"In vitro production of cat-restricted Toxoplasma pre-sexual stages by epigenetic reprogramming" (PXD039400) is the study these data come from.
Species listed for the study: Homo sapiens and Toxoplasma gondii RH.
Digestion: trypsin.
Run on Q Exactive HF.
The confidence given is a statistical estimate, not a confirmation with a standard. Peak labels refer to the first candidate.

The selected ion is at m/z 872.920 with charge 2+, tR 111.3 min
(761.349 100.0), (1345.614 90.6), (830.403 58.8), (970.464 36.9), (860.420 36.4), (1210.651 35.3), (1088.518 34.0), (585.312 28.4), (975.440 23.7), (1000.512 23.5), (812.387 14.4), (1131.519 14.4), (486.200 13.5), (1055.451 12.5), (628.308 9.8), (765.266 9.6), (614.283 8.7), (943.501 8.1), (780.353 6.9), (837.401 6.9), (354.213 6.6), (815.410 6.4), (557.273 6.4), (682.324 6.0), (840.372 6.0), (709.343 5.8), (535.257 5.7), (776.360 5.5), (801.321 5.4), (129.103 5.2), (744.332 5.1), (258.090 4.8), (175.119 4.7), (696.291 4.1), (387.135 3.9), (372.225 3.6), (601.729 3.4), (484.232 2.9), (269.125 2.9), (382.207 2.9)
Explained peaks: 535.257 -> y4; 761.349 -> y6 +PE; 860.420 -> y7 +V; 975.440 -> y8 +D; 1088.518 -> y9 +I; 1345.614 -> y11 +PC[+57.0215]; 129.103 -> y1-H2O; 744.332 -> y6-NH3; 382.207 -> b5-H2O; 258.090 -> int(PC[+57.0215]); 387.135 -> int(PEC[+57.0215]); 486.200 -> int(PC[+57.0215]ID); 682.324 -> int(PC[+57.0215]IDVP)
Candidates, best first:
1) GTGLAPC[+57.0215]IDVPEC[+57.0215]VEK | 90%
PTMs: carbamidomethylation on C7 and carbamidomethylation on C13; Formula: C73H121N19O26S2; Calculated mass: 1743.8172 Da; Backbone bonds with an ion: 6 of 15; Precursor neutral mass: 1743.825 Da; Order taken from the database: G1-A5, P6-C7, P11-E12, C13-K16